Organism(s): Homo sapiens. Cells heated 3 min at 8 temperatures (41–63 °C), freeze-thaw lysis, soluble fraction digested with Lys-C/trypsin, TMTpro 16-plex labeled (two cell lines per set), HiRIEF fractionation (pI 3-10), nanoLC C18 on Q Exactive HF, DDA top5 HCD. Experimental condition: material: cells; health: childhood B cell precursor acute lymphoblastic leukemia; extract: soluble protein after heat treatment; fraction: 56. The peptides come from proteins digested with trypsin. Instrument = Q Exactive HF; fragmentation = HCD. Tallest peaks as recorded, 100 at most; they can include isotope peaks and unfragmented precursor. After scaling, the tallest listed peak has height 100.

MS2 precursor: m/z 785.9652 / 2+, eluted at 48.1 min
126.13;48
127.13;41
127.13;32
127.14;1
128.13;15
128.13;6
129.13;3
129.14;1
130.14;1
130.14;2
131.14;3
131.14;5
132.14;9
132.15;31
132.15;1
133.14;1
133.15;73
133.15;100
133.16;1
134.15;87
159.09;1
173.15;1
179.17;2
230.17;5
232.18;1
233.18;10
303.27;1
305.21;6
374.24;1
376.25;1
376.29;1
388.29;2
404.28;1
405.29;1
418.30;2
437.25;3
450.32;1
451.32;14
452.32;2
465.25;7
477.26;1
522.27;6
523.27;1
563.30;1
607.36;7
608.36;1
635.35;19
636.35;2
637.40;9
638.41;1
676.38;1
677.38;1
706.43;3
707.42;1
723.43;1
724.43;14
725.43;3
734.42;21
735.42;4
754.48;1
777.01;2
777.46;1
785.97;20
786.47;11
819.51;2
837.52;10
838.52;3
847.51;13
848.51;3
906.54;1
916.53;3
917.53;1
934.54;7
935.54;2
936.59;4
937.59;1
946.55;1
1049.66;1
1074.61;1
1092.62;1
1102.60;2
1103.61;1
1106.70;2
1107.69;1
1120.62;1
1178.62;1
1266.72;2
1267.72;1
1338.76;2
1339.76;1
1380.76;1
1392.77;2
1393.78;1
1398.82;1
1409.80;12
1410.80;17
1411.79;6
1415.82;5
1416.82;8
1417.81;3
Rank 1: (tmtpro)-C(cam)GLVLSWK(tmtpro)
Estimated confidence: 99%
Theoretical neutral mass: 1569.9198 Da
Precursor mass error: -2.5 ppm
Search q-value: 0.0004
Species: Homo sapiens
Annotated peaks:
- tag reporter, 133.15
- tag reporter, 134.15
- tag reporter, 133.15
- tag reporter, 126.13
- tag reporter, 127.13
- tag reporter, 127.13
- tag reporter, 132.15
- b(4), 734.42
- precursor++, 785.97
- b(3), 635.35
- tag reporter, 128.13
- y(1), 451.32
- y(3), 724.43
- b(5), 847.51
- precursor++ 13C, 786.47
- y(4), 837.52
- tag reporter, 132.14
- y(2), 637.40
- b(6), 934.54
- a(3), 607.36
- b(1), 465.25
- tag ion, 305.21
- tag reporter, 128.13
- b(2), 522.27
- tag reporter, 131.14
- y(5), 936.59
- b(4) 13C, 735.42
- tag reporter, 129.13
- y(3)-H2O, 706.43
- b(6)-H2O, 916.53
- y(4) 13C, 838.52
- b(5) 13C, 848.51
- tag reporter, 131.14
- a(1), 437.25
- y(3) 13C, 725.43
- b(3) 13C, 636.35
- b(6) 13C, 935.54
- y(7), 1106.70
- b(7)-H2O, 1102.60
- y(4)-H2O, 819.51
- y(1) 13C, 452.32
- tag reporter, 130.14
- y(5) 13C, 937.59
- tag reporter, 129.14
- y(2) 13C, 638.41
- a(3) 13C, 608.36
- b(7), 1120.62
- b(6)-H2O 13C, 917.53
- tag reporter, 133.14
- a(7), 1092.62
- tag reporter, 127.14
- y(3)-H2O 13C, 707.42
- b(7)-H2O 13C, 1103.61
- precursor-NH3++, 777.46
- y(6), 1049.66
- tag reporter, 130.14
- immonium W, 159.09
- tag reporter, 132.15
- b(2) 13C, 523.27
- a(6), 906.54